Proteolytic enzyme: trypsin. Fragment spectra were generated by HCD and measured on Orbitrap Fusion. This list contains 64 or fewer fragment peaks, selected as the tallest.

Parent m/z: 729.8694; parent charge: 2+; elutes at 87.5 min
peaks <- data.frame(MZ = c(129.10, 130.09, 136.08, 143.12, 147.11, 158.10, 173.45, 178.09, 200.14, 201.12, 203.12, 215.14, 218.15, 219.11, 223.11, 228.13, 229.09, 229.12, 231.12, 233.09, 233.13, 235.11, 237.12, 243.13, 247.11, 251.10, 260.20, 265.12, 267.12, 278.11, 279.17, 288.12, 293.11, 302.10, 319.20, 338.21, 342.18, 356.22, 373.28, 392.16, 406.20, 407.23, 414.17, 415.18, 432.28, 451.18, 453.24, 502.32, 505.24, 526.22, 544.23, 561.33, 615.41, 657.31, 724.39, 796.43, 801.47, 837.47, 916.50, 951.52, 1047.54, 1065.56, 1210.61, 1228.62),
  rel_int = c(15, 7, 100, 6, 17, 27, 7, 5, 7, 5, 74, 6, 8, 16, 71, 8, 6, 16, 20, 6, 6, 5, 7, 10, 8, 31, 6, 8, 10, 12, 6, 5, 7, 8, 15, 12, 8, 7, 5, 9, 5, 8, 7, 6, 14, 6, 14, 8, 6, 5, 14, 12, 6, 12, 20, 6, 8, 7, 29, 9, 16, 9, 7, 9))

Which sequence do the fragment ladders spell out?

Taking the precursor at m/z 729.8694 with its charge of 2+, we get a neutral mass of 1457.724 Da.

Reading from the C-terminal end, the y series starts at water plus a proton (19.018):
y1 147.11: +128.09 = K
y2 218.15: +71.04 = A
y3 319.20: +101.05 = T
y4 432.28: +113.08 = L/I
y5 561.33: +129.05 = E
y6 724.39: +163.06 = Y
y7 837.47: +113.08 = L/I
y8 951.52: +114.05 = N
y9 1065.56: +114.04 = N
y10 1228.62: +163.06 = Y
Between the last y ion and the whole peptide (MH+): 230.11 = a gap consistent with M + V

Partial sequence: {230.11}YNNLYELTAK. Any L could be I.

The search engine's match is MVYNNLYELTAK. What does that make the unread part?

The gap of 230.11 is MV, calculated 230.109.
The whole peptide comes to 1457.722 Da, against 1457.724 measured.

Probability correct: 0.99
Annotated peaks: {"y1-H2O": 129.10, "y1-NH3": 130.09, "immonium Y": 136.08, "y1": 147.11, "y2-H2O": 200.14, "y2-NH3": 201.12, "a2": 203.12, "internal-LT": 215.14, "y2": 218.15, "internal-NL": 228.13, "internal-NN": 229.09, "b2": 231.12, "internal-EL": 243.13, "internal-YE-CO": 265.12, "internal-YN": 278.11, "internal-YE": 293.11, "y3": 319.20, "internal-NNL": 342.18, "internal-YNN": 392.16, "internal-LYE": 406.20, "y4": 432.28, "internal-YNNL": 505.24, "y5": 561.33, "y6": 724.39, "y7": 837.47, "y8": 951.52, "y9-H2O": 1047.54, "y9": 1065.56, "y10-H2O": 1210.61, "y10": 1228.62}